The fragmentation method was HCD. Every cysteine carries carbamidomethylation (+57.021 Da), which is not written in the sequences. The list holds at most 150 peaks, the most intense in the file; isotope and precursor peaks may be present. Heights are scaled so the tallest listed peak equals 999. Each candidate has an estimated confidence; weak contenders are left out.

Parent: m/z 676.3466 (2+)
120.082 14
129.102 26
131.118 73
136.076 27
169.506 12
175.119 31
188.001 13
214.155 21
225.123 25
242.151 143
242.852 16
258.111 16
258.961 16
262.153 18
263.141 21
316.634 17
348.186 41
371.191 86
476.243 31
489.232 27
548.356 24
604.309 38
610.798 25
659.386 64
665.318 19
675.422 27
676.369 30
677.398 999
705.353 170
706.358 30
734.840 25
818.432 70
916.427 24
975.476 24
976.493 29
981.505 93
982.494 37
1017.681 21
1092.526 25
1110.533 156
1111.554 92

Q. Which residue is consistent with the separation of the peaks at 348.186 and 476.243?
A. Observed difference: 128.057. Matching residue: glutamine (Q). Residue mass: 128.059.

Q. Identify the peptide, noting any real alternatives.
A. LQEYITQQSNK
Assignment confidence: almost certain
Competing matches: none

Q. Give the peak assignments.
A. 129.102 y1-H2O | 136.076 imm. Y | 214.155 a2 | 225.123 b2-NH3 | 242.151 b2 | 348.186 y3 | 371.191 b3 | 476.243 y4 | 604.309 y5 | 610.798 y10-H2O++ | 705.353 y6 | 706.358 y6 M+1 | 818.432 y7 | 981.505 y8 | 1092.526 y9-H2O | 1110.533 y9

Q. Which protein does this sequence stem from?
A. AP-1 complex subunit mu-2 (AP1M2, Q9Y6Q5), residues 131 to 141.